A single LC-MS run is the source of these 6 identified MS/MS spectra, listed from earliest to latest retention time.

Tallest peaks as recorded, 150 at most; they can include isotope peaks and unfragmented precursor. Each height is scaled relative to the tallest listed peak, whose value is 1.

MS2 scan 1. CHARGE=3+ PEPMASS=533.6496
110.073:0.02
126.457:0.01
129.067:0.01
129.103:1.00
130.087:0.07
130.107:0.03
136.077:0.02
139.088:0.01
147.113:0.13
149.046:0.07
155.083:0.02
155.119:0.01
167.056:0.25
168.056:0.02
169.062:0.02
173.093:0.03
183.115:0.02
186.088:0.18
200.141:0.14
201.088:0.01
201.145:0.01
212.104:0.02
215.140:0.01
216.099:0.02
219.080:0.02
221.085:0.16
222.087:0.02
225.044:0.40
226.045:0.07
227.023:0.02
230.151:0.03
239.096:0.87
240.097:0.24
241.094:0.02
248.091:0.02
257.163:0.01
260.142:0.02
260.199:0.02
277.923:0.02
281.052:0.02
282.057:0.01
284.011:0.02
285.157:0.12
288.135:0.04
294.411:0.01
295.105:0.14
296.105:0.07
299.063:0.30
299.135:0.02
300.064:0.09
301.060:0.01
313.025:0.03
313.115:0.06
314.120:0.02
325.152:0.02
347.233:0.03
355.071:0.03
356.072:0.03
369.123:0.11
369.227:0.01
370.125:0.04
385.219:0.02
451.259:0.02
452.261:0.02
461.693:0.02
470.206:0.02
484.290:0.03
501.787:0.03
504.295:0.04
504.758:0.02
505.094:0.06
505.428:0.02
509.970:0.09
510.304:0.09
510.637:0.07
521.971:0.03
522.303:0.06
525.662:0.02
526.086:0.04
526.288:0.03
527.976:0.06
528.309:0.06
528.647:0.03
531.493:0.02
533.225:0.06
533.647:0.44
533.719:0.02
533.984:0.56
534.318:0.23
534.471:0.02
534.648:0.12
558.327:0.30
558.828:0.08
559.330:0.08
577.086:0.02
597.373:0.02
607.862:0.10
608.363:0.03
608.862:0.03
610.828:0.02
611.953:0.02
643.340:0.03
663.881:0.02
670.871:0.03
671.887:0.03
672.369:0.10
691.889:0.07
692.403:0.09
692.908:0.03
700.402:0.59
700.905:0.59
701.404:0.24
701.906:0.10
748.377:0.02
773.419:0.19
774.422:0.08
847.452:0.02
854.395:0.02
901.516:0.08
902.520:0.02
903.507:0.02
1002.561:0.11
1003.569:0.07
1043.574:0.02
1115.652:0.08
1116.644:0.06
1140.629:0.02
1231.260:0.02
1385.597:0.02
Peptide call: AKGQVLTKTNPNSIK (99%)
Mods: none | Calculated monoisotopic mass: 1597.9152 Da | Error: +7.4 ppm | Matched intensity: 57% | From protein: Protein MCM10 homolog (MCM10, Q7L590)
What each peak is: [(147.113, "y1"), (260.199, "y2"), (347.233, "y3"), (558.327, "y5"), (672.369, "y6"), (773.419, "y7"), (901.516, "y8"), (451.259, "y8^2"), (1002.561, "y9"), (501.787, "y9^2"), (1115.652, "y10"), (607.862, "y11^2"), (671.887, "y12^2"), (700.402, "y13^2"), (509.970, "y14^3"), (200.141, "b2"), (257.163, "b3"), (385.219, "b4"), (484.290, "b5"), (597.373, "b6"), (129.103, "y1-18"), (130.087, "y1-17"), (691.889, "y13-17^2"), (183.115, "b2-17"), (527.976, "precursor-17^3"), (533.647, "precursor^3"), (285.157, "int(GQV)"), (299.135, "int(PNS)"), (130.107, "y1-18 13C"), (201.145, "b2 13C"), (510.304, "y14^3 13C"), (510.637, "y14^3 13C2"), (528.309, "precursor-17^3 13C"), (528.647, "precursor-17^3 13C2"), (533.984, "precursor^3 13C"), (534.318, "precursor^3 13C2"), (534.648, "precursor^3 13C3"), (559.330, "y5 13C"), (608.363, "y11^2 13C"), (608.862, "y11^2 13C2"), (700.905, "y13^2 13C"), (701.404, "y13^2 13C2"), (701.906, "y13^2 13C3"), (774.422, "y7 13C"), (902.520, "y8 13C"), (1003.569, "y9 13C")]

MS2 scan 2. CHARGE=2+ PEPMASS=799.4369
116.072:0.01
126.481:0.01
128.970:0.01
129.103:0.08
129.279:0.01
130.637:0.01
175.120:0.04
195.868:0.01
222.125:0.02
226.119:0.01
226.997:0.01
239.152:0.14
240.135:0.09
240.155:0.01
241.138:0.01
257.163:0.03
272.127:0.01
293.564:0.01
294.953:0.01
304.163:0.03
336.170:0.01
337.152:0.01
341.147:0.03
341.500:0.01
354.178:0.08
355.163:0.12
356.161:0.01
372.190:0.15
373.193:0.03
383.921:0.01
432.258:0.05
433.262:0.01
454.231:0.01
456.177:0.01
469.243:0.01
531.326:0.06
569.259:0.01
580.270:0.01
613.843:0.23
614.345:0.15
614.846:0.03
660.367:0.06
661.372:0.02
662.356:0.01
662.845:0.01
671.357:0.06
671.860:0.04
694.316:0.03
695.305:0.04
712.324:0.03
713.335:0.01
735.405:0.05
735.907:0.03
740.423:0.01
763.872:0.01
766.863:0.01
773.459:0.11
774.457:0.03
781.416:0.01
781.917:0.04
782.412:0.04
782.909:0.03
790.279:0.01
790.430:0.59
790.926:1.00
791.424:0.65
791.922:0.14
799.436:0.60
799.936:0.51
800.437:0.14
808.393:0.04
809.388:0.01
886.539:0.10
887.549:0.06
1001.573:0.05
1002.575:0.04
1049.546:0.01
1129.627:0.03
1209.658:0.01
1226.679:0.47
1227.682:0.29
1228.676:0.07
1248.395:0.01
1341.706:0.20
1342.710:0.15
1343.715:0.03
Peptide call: QKDPQDILEVKER (99%)
Mods: none | Calculated monoisotopic mass: 1596.8471 Da | Error: +7.6 ppm | Matched intensity: 94% | From protein: Protein MCM10 homolog (MCM10, Q7L590)
What each peak is: [(175.120, "y1"), (304.163, "y2"), (432.258, "y3"), (531.326, "y4"), (660.367, "y5"), (773.459, "y6"), (886.539, "y7"), (1001.573, "y8"), (1129.627, "y9"), (1226.679, "y10"), (613.843, "y10^2"), (1341.706, "y11"), (671.357, "y11^2"), (735.405, "y12^2"), (257.163, "b2"), (372.190, "b3"), (469.243, "b4"), (712.324, "b6"), (1209.658, "y10-17"), (662.356, "y11-18^2"), (662.845, "y11-17^2"), (239.152, "b2-18"), (240.135, "b2-17"), (354.178, "b3-18"), (355.163, "b3-17"), (580.270, "b5-17"), (694.316, "b6-18"), (695.305, "b6-17"), (808.393, "b7-17"), (790.430, "precursor-18^2"), (790.926, "precursor-17^2"), (799.436, "precursor^2"), (226.119, "int(PQ)"), (341.147, "int(DPQ)"), (454.231, "int(PQDI)"), (456.177, "int(DPQD)"), (240.155, "b2-18 13C"), (241.138, "b2-17 13C"), (373.193, "b3 13C"), (433.262, "y3 13C"), (614.345, "y10^2 13C"), (614.846, "y10^2 13C2"), (661.372, "y5 13C"), (671.860, "y11^2 13C"), (735.907, "y12^2 13C"), (774.457, "y6 13C"), (791.424, "precursor-17^2 13C"), (791.922, "precursor-17^2 13C2"), (799.936, "precursor^2 13C"), (800.437, "precursor^2 13C2"), (887.549, "y7 13C"), (1002.575, "y8 13C"), (1227.682, "y10 13C"), (1228.676, "y10 13C2"), (1342.710, "y11 13C"), (1343.715, "y11 13C2")]

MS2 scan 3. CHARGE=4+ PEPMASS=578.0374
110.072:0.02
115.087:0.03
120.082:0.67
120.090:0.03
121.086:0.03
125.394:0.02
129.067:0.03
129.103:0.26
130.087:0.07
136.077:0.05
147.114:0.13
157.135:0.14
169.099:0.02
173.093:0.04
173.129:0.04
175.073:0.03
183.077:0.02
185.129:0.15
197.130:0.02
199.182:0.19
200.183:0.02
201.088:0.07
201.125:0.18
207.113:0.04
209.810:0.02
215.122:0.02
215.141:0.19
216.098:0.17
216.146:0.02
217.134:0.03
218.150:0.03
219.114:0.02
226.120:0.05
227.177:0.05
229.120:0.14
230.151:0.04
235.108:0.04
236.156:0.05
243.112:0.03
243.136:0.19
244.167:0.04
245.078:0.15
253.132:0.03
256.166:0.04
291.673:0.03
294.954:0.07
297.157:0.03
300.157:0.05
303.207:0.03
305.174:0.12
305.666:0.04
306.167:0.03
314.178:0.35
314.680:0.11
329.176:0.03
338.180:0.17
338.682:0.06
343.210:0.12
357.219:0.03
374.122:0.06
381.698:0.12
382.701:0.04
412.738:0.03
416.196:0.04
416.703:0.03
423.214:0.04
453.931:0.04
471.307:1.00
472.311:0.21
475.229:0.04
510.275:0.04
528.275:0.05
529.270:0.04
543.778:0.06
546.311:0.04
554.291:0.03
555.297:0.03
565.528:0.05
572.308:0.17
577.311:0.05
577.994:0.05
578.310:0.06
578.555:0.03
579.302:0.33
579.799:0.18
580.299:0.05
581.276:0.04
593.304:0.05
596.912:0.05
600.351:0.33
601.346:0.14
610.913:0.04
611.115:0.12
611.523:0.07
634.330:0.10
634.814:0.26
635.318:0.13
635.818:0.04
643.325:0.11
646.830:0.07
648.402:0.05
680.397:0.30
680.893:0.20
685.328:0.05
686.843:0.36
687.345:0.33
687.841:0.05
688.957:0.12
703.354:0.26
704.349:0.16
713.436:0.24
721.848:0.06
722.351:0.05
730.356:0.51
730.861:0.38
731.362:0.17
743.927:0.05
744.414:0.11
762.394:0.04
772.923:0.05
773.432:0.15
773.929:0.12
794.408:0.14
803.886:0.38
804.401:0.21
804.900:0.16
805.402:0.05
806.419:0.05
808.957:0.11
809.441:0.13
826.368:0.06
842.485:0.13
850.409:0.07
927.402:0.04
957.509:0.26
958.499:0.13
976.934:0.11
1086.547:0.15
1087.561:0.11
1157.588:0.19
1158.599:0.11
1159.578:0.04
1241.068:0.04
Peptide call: VEKNTMFSSQAEDELEPARK (99%)
Mods: none | Calculated monoisotopic mass: 2308.1005 Da | Error: +8.6 ppm | Matched intensity: 56% | From protein: Protein MCM10 homolog (MCM10, Q7L590)
What each peak is: [(147.114, "y1"), (471.307, "y4"), (236.156, "y4^2"), (600.351, "y5"), (713.436, "y6"), (842.485, "y7"), (957.509, "y8"), (1086.547, "y9"), (543.778, "y9^2"), (1157.588, "y10"), (643.325, "y11^2"), (686.843, "y12^2"), (730.356, "y13^2"), (803.886, "y14^2"), (229.120, "b2"), (357.219, "b3"), (572.308, "b5"), (703.354, "b6"), (850.409, "b7"), (129.103, "y1-18"), (130.087, "y1-17"), (291.673, "y5-18^2"), (412.738, "y7-18^2"), (634.330, "y11-18^2"), (634.814, "y11-17^2"), (721.848, "y13-17^2"), (554.291, "b5-18"), (685.328, "b6-18"), (416.703, "b7-18^2"), (201.125, "a2"), (169.099, "int(PA)"), (173.093, "int(AE-28)"), (175.073, "int(SS)"), (183.077, "int(AE-18)"), (201.088, "int(AE)"), (207.113, "int(FS-28)"), (215.141, "int(EL-28)"), (216.098, "int(NT)"), (235.108, "int(FS)"), (243.136, "int(EL)"), (245.078, "int(ED)"), (374.122, "int(EDE)"), (120.082, "imm(F)"), (121.086, "imm(F) 13C"), (216.146, "int(EL-28) 13C"), (472.311, "y4 13C"), (635.318, "y11-17^2 13C"), (635.818, "y11-17^2 13C2"), (687.345, "y12^2 13C"), (687.841, "y12^2 13C2"), (722.351, "y13-17^2 13C"), (730.861, "y13^2 13C"), (731.362, "y13^2 13C2"), (1158.599, "y10 13C")]

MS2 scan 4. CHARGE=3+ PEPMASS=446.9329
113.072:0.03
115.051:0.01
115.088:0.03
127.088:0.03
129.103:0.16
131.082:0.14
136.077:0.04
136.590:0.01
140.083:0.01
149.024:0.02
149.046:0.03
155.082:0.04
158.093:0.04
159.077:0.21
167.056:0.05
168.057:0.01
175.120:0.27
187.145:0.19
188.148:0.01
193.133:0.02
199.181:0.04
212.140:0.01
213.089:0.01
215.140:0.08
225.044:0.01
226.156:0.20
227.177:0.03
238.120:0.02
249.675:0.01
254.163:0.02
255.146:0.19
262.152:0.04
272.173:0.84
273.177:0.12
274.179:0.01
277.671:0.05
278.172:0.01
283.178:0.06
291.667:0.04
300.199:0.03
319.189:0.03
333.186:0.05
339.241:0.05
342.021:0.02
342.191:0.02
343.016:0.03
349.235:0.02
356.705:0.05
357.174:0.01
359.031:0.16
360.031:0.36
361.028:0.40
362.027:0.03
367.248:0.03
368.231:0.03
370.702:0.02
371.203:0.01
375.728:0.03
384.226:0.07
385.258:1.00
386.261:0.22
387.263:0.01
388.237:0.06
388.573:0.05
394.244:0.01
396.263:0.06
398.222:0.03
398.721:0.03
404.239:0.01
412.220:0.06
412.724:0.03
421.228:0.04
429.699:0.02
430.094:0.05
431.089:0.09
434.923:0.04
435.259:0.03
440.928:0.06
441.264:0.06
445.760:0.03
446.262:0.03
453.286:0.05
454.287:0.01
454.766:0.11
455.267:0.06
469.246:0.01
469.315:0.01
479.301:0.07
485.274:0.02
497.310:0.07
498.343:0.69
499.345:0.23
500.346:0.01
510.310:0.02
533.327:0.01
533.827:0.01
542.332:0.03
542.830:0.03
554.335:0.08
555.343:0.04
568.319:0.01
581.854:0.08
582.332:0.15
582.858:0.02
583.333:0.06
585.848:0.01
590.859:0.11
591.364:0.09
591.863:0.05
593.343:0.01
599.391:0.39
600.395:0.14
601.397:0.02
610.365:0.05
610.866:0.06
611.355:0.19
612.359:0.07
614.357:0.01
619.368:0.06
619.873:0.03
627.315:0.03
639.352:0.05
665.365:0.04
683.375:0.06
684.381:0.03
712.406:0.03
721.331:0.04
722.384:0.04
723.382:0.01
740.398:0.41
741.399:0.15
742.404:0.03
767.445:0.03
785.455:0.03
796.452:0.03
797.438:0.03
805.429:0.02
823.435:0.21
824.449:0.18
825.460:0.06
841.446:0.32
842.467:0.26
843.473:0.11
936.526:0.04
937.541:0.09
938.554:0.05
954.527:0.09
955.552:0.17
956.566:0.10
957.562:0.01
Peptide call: TGPKIGGETLLPR (99%)
Mods: none | Calculated monoisotopic mass: 1337.7667 Da | Error: +7.6 ppm | Matched intensity: 70% | From protein: Protein MCM10 homolog (MCM10, Q7L590)
What each peak is: [(175.120, "y1"), (272.173, "y2"), (136.590, "y2^2"), (385.258, "y3"), (193.133, "y3^2"), (498.343, "y4"), (249.675, "y4^2"), (599.391, "y5"), (300.199, "y5^2"), (785.455, "y7"), (542.332, "y10^2"), (590.859, "y11^2"), (394.244, "y11^3"), (619.368, "y12^2"), (159.077, "b2"), (384.226, "b4"), (497.310, "b5"), (554.335, "b6"), (277.671, "b6^2"), (611.355, "b7"), (740.398, "b8"), (370.702, "b8^2"), (841.446, "b9"), (421.228, "b9^2"), (954.527, "b10"), (158.093, "y1-17"), (254.163, "y2-18"), (255.146, "y2-17"), (367.248, "y3-18"), (368.231, "y3-17"), (767.445, "y7-18"), (533.327, "y10-18^2"), (581.854, "y11-18^2"), (610.365, "y12-18^2"), (238.120, "b3-18"), (479.301, "b5-18"), (593.343, "b7-18"), (722.384, "b8-18"), (823.435, "b9-18"), (412.220, "b9-18^2"), (936.526, "b10-18"), (131.082, "a2"), (469.315, "a5"), (712.406, "a8"), (440.928, "precursor-18^3"), (115.051, "int(GG)"), (127.088, "int(GP-28)"), (155.082, "int(GP)"), (187.145, "int(TL-28)"), (199.181, "int(LL-28)"), (215.140, "int(TL)"), (226.156, "int(PK)"), (227.177, "int(LL)"), (283.178, "int(GPK)"), (339.241, "int(PKI)"), (396.263, "int(GPKI)"), (453.286, "int(PKIGG)"), (582.332, "int(PKIGGE)"), (188.148, "int(TL-28) 13C"), (273.177, "y2 13C"), (274.179, "y2 13C2"), (278.172, "b6^2 13C"), (371.203, "b8^2 13C"), (386.261, "y3 13C"), (387.263, "y3 13C2"), (412.724, "b9-18^2 13C"), (441.264, "precursor-18^3 13C"), (454.287, "int(PKIGG) 13C"), (499.345, "y4 13C"), (500.346, "y4 13C2"), (533.827, "y10-18^2 13C"), (542.830, "y10^2 13C"), (555.343, "b6 13C"), (583.333, "int(PKIGGE) 13C"), (591.364, "y11^2 13C"), (591.863, "y11^2 13C2"), (600.395, "y5 13C"), (601.397, "y5 13C2"), (610.866, "y12-18^2 13C"), (612.359, "b7 13C"), (619.873, "y12^2 13C"), (723.382, "b8-18 13C"), (741.399, "b8 13C"), (742.404, "b8 13C2")]

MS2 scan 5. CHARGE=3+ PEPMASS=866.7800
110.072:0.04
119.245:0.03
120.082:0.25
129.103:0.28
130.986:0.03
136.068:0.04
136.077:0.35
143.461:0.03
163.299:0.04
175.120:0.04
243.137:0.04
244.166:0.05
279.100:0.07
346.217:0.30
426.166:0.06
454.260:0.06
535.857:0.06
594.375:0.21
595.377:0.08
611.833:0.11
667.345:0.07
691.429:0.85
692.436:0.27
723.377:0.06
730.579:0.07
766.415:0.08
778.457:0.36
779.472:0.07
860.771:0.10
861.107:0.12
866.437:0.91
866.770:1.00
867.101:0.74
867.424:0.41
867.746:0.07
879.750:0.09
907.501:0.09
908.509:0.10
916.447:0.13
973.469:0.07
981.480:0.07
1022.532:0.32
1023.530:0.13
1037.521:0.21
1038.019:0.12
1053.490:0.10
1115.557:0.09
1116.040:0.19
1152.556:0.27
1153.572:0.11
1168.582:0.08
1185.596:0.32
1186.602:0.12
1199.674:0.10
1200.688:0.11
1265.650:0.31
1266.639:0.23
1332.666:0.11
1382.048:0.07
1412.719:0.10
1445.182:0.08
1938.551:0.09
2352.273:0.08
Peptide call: [+42.0106]-LGRGVLEGDDVLFYDESPPPRPK (99%)
Mods: acetylation on the N-terminus | Calculated monoisotopic mass: 2597.3126 Da | Error: +2.2 ppm | Matched intensity: 48% | From protein: Protein MCM10 homolog (MCM10, Q7L590)
What each peak is: [(244.166, "y2"), (594.375, "y5"), (691.429, "y6"), (346.217, "y6^2"), (778.457, "y7"), (907.501, "y8"), (454.260, "y8^2"), (1022.532, "y9"), (1185.596, "y10"), (1332.666, "y11"), (723.377, "y12^2"), (916.447, "y16^2"), (1037.521, "y18^2"), (1115.557, "y20^2"), (129.103, "y1-18"), (1168.582, "y10-17"), (860.771, "precursor-18^3"), (243.137, "int(LE)"), (279.100, "int(YD)"), (426.166, "int(FYD)"), (120.082, "imm(F)"), (136.077, "imm(Y)"), (595.377, "y5 13C"), (692.436, "y6 13C"), (861.107, "precursor-18^3 13C"), (908.509, "y8 13C"), (1023.530, "y9 13C"), (1038.019, "y18^2 13C"), (1186.602, "y10 13C")]

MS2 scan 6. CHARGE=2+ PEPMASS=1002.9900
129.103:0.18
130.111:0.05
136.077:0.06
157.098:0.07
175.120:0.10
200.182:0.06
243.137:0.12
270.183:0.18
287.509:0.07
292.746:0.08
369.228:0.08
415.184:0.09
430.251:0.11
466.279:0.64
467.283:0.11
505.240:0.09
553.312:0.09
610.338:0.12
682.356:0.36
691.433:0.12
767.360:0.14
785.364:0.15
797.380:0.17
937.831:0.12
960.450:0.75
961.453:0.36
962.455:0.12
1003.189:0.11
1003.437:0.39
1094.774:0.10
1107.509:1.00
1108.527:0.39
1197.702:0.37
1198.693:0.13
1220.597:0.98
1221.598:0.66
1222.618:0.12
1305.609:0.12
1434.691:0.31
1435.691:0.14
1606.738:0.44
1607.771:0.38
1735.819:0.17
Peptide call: GVLEGDDVLFYDESPPPR (99%)
Mods: none | Calculated monoisotopic mass: 2003.9476 Da | Error: +8.9 ppm | Matched intensity: 73% | From protein: Protein MCM10 homolog (MCM10, Q7L590)
What each peak is: [(175.120, "y1"), (369.228, "y3"), (466.279, "y4"), (553.312, "y5"), (682.356, "y6"), (797.380, "y7"), (960.450, "y8"), (1107.509, "y9"), (1220.597, "y10"), (1434.691, "y12"), (1606.738, "y14"), (1735.819, "y15"), (157.098, "b2"), (270.183, "b3"), (785.364, "b8"), (767.360, "b8-18"), (1305.609, "b12-18"), (129.103, "a2"), (243.137, "int(LE)"), (415.184, "int(LEGD)"), (136.077, "imm(Y)"), (467.283, "y4 13C"), (961.453, "y8 13C"), (962.455, "y8 13C2"), (1221.598, "y10 13C"), (1435.691, "y12 13C")]

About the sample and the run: Sample source (organism): Homo sapiens. The proteins had been digested by trypsin. MS2 fragmentation method: HCD.